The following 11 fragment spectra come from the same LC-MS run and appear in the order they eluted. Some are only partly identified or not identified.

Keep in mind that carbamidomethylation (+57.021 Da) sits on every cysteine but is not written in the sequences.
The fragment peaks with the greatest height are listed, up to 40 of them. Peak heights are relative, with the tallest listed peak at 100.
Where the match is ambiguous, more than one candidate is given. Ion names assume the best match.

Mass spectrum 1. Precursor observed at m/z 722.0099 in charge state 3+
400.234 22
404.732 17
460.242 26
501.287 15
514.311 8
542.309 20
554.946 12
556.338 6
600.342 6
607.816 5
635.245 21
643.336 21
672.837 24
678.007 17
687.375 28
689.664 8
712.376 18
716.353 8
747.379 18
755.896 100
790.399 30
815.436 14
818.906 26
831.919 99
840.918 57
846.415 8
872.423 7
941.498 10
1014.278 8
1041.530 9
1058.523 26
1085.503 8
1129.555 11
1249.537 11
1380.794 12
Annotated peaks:
y13^2+ 755.896
y15-H3PO4^2+ 840.918
y14-H3PO4^2+ 790.399
y11^2+ 643.336
y13-NH3^2+ 747.379
y4 556.338
y10^2+ 607.816
Match: QGSITS(+79.97)PQANEQSVTPQRR
Confidence: probable, 90%
Modifications: phosphorylation on S6; Cleavages seen: 4 of 18; From protein: Serine/arginine repetitive matrix protein 2 (SRRM2, Q9UQ35)

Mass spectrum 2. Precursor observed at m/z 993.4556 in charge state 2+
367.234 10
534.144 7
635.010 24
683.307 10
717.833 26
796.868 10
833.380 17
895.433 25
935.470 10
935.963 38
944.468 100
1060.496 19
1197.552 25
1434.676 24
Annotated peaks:
prec-H3PO4^2+ 944.468
y15-H3PO4^2+ 717.833
y12 1197.552
y15-H3PO4 1434.676
y11 1060.496
y9 833.380
b4 367.234
y17-H3PO4^2+ 796.868
Match: VPVASPS(+79.97)AHNISSSGGAPDR
Confidence: likely, 80%
Other possibilities: VPVAS(+79.97)PSAHNISSSGGAPDR, unlikely, 5%
Too few site-determining ions to place the modification firmly.
From protein: Serine/threonine-protein kinase MARK2 (MARK2, Q7KZI7)

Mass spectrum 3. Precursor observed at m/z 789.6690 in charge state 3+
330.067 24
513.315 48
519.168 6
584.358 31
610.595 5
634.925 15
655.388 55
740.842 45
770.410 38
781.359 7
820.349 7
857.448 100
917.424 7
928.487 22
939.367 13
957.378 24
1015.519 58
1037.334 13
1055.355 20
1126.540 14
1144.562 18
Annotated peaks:
y8 857.448
y10 1015.519
y6 655.388
y4 513.315
y7 770.410
y5 584.358
b9-H3PO4 957.378
y9 928.487
b9 1055.355
y11 1144.562
y11-H2O 1126.540
b9-H2O 1037.334
b9-H2O^2+ 519.168
Match: SVS(+79.97)ESHTSCPAESASDAAPLQR
Confidence: unlikely, 30%
Other possibilities: SVSES(+79.97)HTSCPAESASDAAPLQR, unlikely, 25%; S(+79.97)VSESHTSCPAESASDAAPLQR, unlikely, 15%; SVSESHT(+79.97)SCPAESASDAAPLQR, unlikely, 15%
Too few site-determining ions to place the modification firmly.
From protein: TBC1 domain family member 22A (TBC1D22A, Q8WUA7)

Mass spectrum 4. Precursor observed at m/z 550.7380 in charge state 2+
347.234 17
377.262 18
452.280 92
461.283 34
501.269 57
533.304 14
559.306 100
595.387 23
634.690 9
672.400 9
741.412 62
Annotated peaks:
y5 559.306
y7-H3PO4 741.412
y3 347.234
y6 672.400
Match: TCS(+79.97)LPDLSK
Confidence: probable, 85%
Other possibilities: T(+79.97)CSLPDLSK, unlikely, 15%
Too few site-determining ions to place the modification firmly.
Modifications: phosphorylation on S3; Cleavages seen: 3 of 8; From protein: Serine/threonine-protein kinase Nek1 (NEK1, Q96PY6)

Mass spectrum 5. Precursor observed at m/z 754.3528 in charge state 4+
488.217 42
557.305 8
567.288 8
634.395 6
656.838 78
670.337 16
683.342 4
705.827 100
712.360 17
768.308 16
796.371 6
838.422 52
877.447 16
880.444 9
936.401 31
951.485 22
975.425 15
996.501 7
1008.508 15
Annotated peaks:
y8-H3PO4 838.422
y8 936.401
b9 951.485
b6 712.360
y6-H3PO4 670.337
y6 768.308
b10 1008.508
b8 880.444
Match: ISREPEPAAGPQAEESATVSAPAPMS(+79.97)PTR
Confidence: likely, 80%
Other possibilities: ISREPEPAAGPQAEESATVSAPAPMSPT(+79.97)R, unlikely, 10%
Too few site-determining ions to place the modification firmly.
From protein: Sodium channel modifier 1 (SCNM1, Q9BWG6)

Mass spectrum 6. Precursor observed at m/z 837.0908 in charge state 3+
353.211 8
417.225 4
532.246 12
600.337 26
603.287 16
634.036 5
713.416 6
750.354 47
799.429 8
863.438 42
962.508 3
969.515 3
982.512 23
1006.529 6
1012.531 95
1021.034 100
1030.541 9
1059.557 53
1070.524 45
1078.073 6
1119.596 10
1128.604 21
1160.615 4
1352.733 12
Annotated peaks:
y19-H3PO4^2+ 1021.034
y10 1059.557
y7 750.354
y8 863.438
y6 603.287
b13-H3PO4 1352.733
y5 532.246
int PYR 417.225
y9 962.508
Match: GVTIPYRPKPSSS(+79.97)PVIFAGGQDR
Confidence: likely, 65%
Other possibilities: GVTIPYRPKPS(+79.97)SSPVIFAGGQDR, unlikely, 10%; GVTIPYRPKPSS(+79.97)SPVIFAGGQDR, unlikely, 10%
Too few site-determining ions to place the modification firmly.
From protein: Poly(rC)-binding protein 2 (PCBP2, Q15366)

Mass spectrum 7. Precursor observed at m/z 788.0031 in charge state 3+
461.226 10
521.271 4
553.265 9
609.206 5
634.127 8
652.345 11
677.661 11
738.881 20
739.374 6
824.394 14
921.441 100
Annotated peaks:
y8 921.441
y7 824.394
y5 652.345
y8^2+ 461.226
y4 553.265
Match: EQISS(+79.97)EPEDFAQPGDVYSQR
Confidence: unlikely, 30%
Other possibilities: EQIS(+79.97)SEPEDFAQPGDVYSQR, unlikely, 30%
Too few site-determining ions to place the modification firmly.

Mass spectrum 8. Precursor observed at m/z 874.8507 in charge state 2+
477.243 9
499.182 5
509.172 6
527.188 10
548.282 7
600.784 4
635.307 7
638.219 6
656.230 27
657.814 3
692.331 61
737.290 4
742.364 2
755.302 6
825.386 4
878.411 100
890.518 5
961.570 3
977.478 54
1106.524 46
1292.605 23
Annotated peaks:
y8 878.411
y7 692.331
y9 977.478
y10 1106.524
y11 1292.605
y4 477.243
y5 548.282
y6 635.307
Match: SS(+79.97)DSWEVWGSASTNR
Confidence: possible, 45%
Other possibilities: S(+79.97)SDSWEVWGSASTNR, unlikely, 35%; SSDS(+79.97)WEVWGSASTNR, unlikely, 15%
Too few site-determining ions to place the modification firmly.
From protein: ADP-ribosylation factor GTPase-activating protein 1 (ARFGAP1, Q8N6T3)

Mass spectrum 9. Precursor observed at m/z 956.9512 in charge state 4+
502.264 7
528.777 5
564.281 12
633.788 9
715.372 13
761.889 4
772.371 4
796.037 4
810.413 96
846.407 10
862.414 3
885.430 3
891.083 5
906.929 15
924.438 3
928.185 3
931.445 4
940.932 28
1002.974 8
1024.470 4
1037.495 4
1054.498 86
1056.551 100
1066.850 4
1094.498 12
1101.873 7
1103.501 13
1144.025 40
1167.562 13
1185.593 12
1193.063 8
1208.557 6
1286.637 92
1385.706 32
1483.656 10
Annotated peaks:
y10 1056.551
y15^2+ 810.413
y12 1286.637
b22-H3PO4^2+ 1054.498
y13 1385.706
y7 715.372
y11 1185.593
int PHVTE 564.281
y8 846.407
y19-NH3^2+ 1002.974
y4 502.264
y10^2+ 528.777
y14^2+ 761.889
b15-H2O^2+ 772.371
Match: NIS(+79.97)AGSLGSLLGHHHGQGAESDPHVTEPLMGGVPETR
Confidence: unlikely, 30%
Other possibilities: NISAGS(+79.97)LGSLLGHHHGQGAESDPHVTEPLMGGVPETR, unlikely, 25%; NISAGSLGS(+79.97)LLGHHHGQGAESDPHVTEPLMGGVPETR, unlikely, 20%; NISAGSLGSLLGHHHGQGAES(+79.97)DPHVTEPLMGGVPETR, unlikely, 10%
Too few site-determining ions to place the modification firmly.
From protein: Anion exchange protein 2 (SLC4A2, P04920)

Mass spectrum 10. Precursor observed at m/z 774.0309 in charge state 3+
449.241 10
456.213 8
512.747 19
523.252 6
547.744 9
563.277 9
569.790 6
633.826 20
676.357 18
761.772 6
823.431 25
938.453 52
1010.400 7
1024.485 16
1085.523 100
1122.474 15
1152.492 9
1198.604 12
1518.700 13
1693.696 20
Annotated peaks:
y9 1085.523
y8 938.453
y7 823.431
b9-H3PO4^2+ 512.747
y6 676.357
b9-H3PO4 1024.485
b9 1122.474
y10 1198.604
y4 449.241
y5 563.277
b8-H3PO4^2+ 456.213
int LFDF 523.252
Match: KKS(+79.97)EPDDELLFDFLNSSQK
Confidence: probable, 90%
Modifications: phosphorylation on S3; Cleavages seen: 7 of 18; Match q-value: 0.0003; From protein: Golgin subfamily A member 5 (GOLGA5, Q8TBA6)

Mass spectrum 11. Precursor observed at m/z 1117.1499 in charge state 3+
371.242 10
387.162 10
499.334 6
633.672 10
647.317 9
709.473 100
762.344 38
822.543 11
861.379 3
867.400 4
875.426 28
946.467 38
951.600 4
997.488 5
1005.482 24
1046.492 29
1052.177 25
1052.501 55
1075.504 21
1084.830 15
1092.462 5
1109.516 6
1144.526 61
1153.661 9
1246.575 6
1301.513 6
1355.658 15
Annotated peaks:
y6 709.473
b10-H3PO4 1144.526
b6 762.344
b8 946.467
b7 875.426
y18-H3PO4^2+ 1005.482
b9 1075.504
y3 371.242
b3 387.162
b5 647.317
y10 1153.661
y4 499.334
y8 951.600
Match: RDDFLDLAES(+79.97)PNAS(+79.97)DTECSDEIPLKVPR
Confidence: possible, 50%
Other possibilities: RDDFLDLAES(+79.97)PNASDT(+79.97)ECSDEIPLKVPR, unlikely, 30%; RDDFLDLAES(+79.97)PNASDTECS(+79.97)DEIPLKVPR, unlikely, 5%
Too few site-determining ions to place the modification firmly.
From protein: GRAM domain-containing protein 4 (GRAMD4, Q6IC98)

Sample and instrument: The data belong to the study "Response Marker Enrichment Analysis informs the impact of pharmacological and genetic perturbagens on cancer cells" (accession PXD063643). The sample comes from Homo sapiens. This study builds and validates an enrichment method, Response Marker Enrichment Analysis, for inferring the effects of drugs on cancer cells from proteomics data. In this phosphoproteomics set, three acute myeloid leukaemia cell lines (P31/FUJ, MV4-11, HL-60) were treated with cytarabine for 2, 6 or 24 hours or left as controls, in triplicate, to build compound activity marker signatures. The sample: strain: HL-60; material: acute myeloid leukaemia cell line cells; health: acute myeloid leukaemia; treatment: cytarabine; dose: 2 µM; time: 2 h; extract: phosphopeptide enrichment (TiO2). Proteins were subjected to digestion with trypsin. Mass spectrometer used: Q Exactive.